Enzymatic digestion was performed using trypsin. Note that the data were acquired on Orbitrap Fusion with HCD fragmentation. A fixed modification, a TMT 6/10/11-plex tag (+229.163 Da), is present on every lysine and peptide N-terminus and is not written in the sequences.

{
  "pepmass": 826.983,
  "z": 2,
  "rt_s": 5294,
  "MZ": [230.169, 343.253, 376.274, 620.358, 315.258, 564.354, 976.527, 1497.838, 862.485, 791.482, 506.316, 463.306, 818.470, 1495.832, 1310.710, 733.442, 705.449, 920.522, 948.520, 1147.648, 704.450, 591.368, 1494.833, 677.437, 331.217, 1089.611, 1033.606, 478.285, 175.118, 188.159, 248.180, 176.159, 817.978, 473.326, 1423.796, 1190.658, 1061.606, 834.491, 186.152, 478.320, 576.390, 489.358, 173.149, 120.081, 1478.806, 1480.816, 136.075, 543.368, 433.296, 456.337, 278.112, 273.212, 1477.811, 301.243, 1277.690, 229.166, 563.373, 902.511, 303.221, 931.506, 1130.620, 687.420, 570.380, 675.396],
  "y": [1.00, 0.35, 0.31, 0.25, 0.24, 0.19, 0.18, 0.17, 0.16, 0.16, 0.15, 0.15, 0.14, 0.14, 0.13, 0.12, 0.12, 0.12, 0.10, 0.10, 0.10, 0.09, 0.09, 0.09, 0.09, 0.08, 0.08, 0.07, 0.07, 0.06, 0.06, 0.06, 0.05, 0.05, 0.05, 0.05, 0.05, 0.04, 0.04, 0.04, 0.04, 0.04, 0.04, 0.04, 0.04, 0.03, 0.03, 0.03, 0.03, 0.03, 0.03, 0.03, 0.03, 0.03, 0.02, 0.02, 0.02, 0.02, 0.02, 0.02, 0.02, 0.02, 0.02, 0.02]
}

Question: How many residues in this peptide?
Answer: Number of residues: 10.

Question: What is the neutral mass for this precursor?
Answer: M = (m/z − 1.00728) × 2 = 1651.951 Da.

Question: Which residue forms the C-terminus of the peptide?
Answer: It is lysine (K).

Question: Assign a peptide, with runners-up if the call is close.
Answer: IYNLENLTSK
P(correct): 0.99

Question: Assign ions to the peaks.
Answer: {"136.075": "immonium Y", "230.169": "cleaved tag", "278.112": "YN internal", "315.258": "a1", "343.253": "b1", "376.274": "y1", "463.306": "y2", "478.320": "a2", "506.316": "b2", "564.354": "y3", "620.358": "b3", "677.437": "y4", "705.449": "a4", "733.442": "b4", "791.482": "y5", "817.978": "precursor-H2O(2+)", "818.470": "precursor-NH3(2+)", "834.491": "a5", "862.485": "b5", "902.511": "y6-H2O", "920.522": "y6", "976.527": "b6", "1033.606": "y7", "1089.611": "b7", "1130.620": "y8-NH3", "1147.648": "y8", "1190.658": "b8", "1277.690": "b9", "1310.710": "y9"}
Likely interfering peptide: TFLIEDQSLK, 2+, precursor 826.49. Ions: b2 478.285, y2 489.358, y3 576.390, b3 591.368, b4 704.450, b6 948.520, y7 1061.606